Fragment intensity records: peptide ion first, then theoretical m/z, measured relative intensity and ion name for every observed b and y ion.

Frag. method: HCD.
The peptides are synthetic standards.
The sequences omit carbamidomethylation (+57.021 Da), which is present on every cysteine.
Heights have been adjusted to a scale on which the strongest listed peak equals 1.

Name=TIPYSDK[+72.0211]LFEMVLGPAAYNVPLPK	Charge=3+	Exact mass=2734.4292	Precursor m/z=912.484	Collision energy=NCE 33
mz        abundance assignment
147.1128  0.84      y1+
215.1390  0.36      b2+
244.1656  1.00      y2+
454.3024  0.98      y4+
535.3057  0.19      y10++
553.3708  0.10      y5+
569.2950  0.12      b9++
667.4138  0.17      y6+
830.4771  0.35      y7+
877.4302  0.18      b7+
901.5142  0.42      y8+
972.5513  0.30      y9+
990.5142  0.13      b8+
1069.6040 0.67      y10+
1126.6255 0.73      y11+
1239.7096 0.23      y12+
1266.6252 0.27      b10+

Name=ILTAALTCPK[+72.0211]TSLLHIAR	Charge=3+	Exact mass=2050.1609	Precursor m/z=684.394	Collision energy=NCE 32
mz        abundance assignment
175.1190  0.53      y1+
227.1754  1.00      b2+
246.1561  0.36      y2+
305.1952  0.04      y5++
328.2231  0.16      b3+
359.2401  0.10      y3+
470.2973  0.10      b5+
496.2990  0.35      y4+
555.8351  0.16      y9++
583.3813  0.01      b6+
604.3615  0.97      y10++
609.3831  0.06      y5+
621.8417  0.04      b11++
722.4672  0.18      y6+
809.4992  0.33      y7+
826.9612  0.01      y14++
862.4798  0.03      y15++
910.5469  0.29      y8+
913.0037  0.04      y16++
941.5125  0.04      b9+
1110.6630 0.15      y9+
1207.7157 0.97      y10+
1692.9353 0.01      b15+

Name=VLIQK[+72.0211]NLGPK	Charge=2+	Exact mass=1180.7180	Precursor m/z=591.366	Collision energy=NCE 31
mz        abundance assignment
147.1128  0.11      y1+
213.1598  1.00      b2+
244.1656  0.13      y2+
301.1870  0.29      y3+
326.2438  0.06      b3+
364.7187  0.01      y6++
414.2711  0.10      y4+
428.7480  0.17      y7++
441.2764  0.01      b7++
454.3024  0.02      b4+
485.2900  0.26      y8++
518.3135  0.02      b9++
528.3140  0.20      y5+
541.8320  0.03      y9++
654.4185  0.02      b5+
728.4301  0.57      y6+
768.4614  0.01      b6+
856.4887  0.71      y7+
881.5455  0.01      b7+
969.5728  0.89      y8+
1082.6569 0.10      y9+

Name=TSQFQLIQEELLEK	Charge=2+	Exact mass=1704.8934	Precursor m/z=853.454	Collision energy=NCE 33
mz        abundance assignment
147.1128  0.36      y1+
189.0870  0.16      b2+
276.1554  0.18      y2+
317.1456  0.34      b3+
389.2395  0.28      y3+
464.2140  0.28      b4+
502.3235  0.33      y4+
592.2725  0.09      b5+
631.3661  0.24      y5+
705.3566  0.19      b6+
760.4087  0.36      y6+
888.4673  0.55      y7+
1001.5513 1.00      y8+
1114.6354 0.87      y9+
1242.6940 0.50      y10+
1389.7625 0.40      y11+

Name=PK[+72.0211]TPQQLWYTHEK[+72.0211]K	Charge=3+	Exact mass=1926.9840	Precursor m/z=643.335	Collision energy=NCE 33
mz        abundance assignment
147.1128  1.00      y1+
298.1761  0.33      b2+
312.6712  0.40      b5++
347.2289  0.36      y2+
399.2238  0.72      b3+
433.2425  0.23      b7++
613.3304  0.17      y4+
624.3351  0.29      b5+
726.8671  0.20      b11++
752.3937  0.27      b6+
765.3910  0.17      y11++
865.4778  0.17      b7+
877.4414  0.67      y6+
1063.5208 0.41      y7+
1176.6047 0.24      y8+

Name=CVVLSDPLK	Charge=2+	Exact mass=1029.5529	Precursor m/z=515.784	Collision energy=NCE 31
mz        abundance assignment
147.1128  0.35      y1+
260.1064  0.77      b2+
260.1969  0.07      y2+
336.7000  0.01      y6++
357.2496  0.73      y3+
359.1747  0.34      b3+
472.2766  0.18      y4+
559.3086  0.25      y5+
672.3926  0.49      y6+
771.4611  1.00      y7+
870.5295  0.08      y8+

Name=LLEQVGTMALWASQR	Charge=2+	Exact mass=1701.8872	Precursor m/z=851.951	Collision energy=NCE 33
mz        abundance assignment
175.1190  0.22      y1+
227.1754  0.26      b2+
303.1775  0.05      y2+
356.2180  0.09      b3+
390.2096  0.13      y3+
461.2467  0.15      y4+
484.2766  0.07      b4+
647.3260  0.23      y5+
760.4100  0.16      y6+
831.4471  0.20      y7+
962.4877  0.17      y8+
1063.5353 0.19      y9+
1120.5568 1.00      y10+
1219.6252 0.26      y11+
1347.6838 0.12      y12+
1476.7263 0.09      y13+

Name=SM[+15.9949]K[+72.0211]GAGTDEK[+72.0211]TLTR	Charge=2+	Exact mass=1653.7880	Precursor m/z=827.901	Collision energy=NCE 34
mz        abundance assignment
175.1190  0.18      y1+
235.0747  0.18      b2+
276.1666  0.08      y2+
389.2507  0.09      y3+
435.1908  0.19      b3+
490.2984  0.14      y4+
492.2122  0.06      b4+
563.2494  0.01      b5+
690.4145  0.13      y5+
710.8676  0.05      y12++
784.3853  0.03      y13++
819.4570  0.24      y6+
934.4840  0.21      y7+
1035.5317 0.21      y8+
1092.5531 0.74      y9+
1163.5902 0.38      y10+
1220.6117 1.00      y11+
1420.7278 0.46      y12+

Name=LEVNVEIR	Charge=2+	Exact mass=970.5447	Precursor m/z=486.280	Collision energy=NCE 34
mz        abundance assignment
175.1190  0.16      y1+
243.1339  0.63      b2+
288.2030  0.23      y2+
342.2024  0.10      b3+
417.2456  0.12      y3+
456.2453  0.01      b4+
516.3140  0.13      y4+
555.3137  0.01      b5+
630.3569  0.45      y5+
729.4254  1.00      y6+
858.4680  0.48      y7+